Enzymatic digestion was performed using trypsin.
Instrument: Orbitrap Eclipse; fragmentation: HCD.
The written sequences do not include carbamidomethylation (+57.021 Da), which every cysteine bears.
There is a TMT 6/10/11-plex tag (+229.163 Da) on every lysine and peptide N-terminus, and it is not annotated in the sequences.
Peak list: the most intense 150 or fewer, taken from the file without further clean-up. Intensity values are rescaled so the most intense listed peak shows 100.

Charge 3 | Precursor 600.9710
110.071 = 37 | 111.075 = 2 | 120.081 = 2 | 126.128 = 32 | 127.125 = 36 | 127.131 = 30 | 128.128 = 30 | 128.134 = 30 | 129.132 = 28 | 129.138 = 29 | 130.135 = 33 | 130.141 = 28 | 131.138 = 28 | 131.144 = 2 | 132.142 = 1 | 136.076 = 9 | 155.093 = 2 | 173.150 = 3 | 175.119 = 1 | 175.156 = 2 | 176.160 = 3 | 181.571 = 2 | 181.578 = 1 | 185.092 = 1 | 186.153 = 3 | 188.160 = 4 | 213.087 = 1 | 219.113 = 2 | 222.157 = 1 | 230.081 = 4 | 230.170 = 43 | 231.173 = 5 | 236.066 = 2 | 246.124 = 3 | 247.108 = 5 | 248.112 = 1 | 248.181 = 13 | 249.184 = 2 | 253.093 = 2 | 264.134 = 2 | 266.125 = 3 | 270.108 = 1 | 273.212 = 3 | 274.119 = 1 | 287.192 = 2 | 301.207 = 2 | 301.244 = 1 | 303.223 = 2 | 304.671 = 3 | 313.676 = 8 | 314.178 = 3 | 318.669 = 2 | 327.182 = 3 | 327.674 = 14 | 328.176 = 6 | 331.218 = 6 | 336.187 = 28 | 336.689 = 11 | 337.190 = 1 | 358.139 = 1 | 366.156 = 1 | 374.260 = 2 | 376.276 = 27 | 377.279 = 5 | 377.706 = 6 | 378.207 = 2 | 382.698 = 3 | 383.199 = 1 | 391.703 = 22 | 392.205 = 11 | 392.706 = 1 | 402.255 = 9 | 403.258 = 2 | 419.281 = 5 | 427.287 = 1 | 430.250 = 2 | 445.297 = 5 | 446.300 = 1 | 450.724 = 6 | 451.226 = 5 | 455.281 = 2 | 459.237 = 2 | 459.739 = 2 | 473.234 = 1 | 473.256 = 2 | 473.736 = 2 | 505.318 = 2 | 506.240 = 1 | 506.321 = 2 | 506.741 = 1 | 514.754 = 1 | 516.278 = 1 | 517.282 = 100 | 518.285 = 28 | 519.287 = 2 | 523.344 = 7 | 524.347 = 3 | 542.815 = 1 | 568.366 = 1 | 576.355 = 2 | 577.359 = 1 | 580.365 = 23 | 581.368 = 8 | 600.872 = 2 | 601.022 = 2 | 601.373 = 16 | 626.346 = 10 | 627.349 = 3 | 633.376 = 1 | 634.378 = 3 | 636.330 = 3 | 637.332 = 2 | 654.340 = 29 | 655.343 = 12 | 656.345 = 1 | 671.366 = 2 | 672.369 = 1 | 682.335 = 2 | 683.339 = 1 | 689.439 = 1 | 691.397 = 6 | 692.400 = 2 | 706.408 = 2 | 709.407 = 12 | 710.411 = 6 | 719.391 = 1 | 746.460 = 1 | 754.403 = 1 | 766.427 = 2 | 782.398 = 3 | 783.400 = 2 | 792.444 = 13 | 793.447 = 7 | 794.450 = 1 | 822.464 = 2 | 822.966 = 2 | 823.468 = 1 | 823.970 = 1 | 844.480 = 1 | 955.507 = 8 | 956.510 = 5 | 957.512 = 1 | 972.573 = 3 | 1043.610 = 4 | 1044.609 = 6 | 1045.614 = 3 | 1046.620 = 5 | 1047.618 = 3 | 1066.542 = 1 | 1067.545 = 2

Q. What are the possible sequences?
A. TADHQYM[Oxidation]EGFK, probability 99%

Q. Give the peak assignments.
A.
110.071  H immonium
111.075  H immonium isotope
120.081  F immonium
126.128  reporter ion
127.125  reporter ion
127.131  reporter ion
128.128  reporter ion
128.134  reporter ion
129.132  reporter ion
129.138  reporter ion
130.135  reporter ion
130.141  reporter ion
131.138  reporter ion
131.144  reporter ion
132.142  reporter ion isotope
136.076  Y immonium
230.170  cleaved tag
231.173  cleaved tag isotope
253.093  internal DH
266.125  internal HQ
303.223  a1
318.669  b4-H2O(2+)
327.674  b4(2+)
328.176  b4(2+) isotope
331.218  b1
374.260  a2
376.276  y1
377.279  y1 isotope
382.698  b5-H2O(2+)
383.199  b5-H2O(2+) isotope
391.703  b5(2+)
392.205  b5(2+) isotope
392.706  b5(2+) 2nd isotope
402.255  b2
403.258  b2 isotope
473.234  b6(2+)
473.736  b6(2+) isotope
517.282  b3
518.285  b3 isotope
519.287  b3 2nd isotope
523.344  y2
524.347  y2 isotope
580.365  y3
581.368  y3 isotope
626.346  a4
627.349  a4 isotope
636.330  b4-H2O
637.332  b4-H2O isotope
654.340  b4
655.343  b4 isotope
656.345  b4 2nd isotope
691.397  y4-H2O
692.400  y4-H2O isotope
709.407  y4
710.411  y4 isotope
754.403  a5
782.398  b5
783.400  b5 isotope
792.444  y5-CH4SO
793.447  y5-CH4SO isotope
794.450  y5-CH4SO 2nd isotope
955.507  y6-CH4SO
956.510  y6-CH4SO isotope
957.512  y6-CH4SO 2nd isotope

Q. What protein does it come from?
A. Hsp90 co-chaperone Cdc37 (Cdc37, Q61081), residues 244 to 254.

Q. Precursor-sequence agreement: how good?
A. We calculate m/z 600.9712, so the error is -0.4 ppm.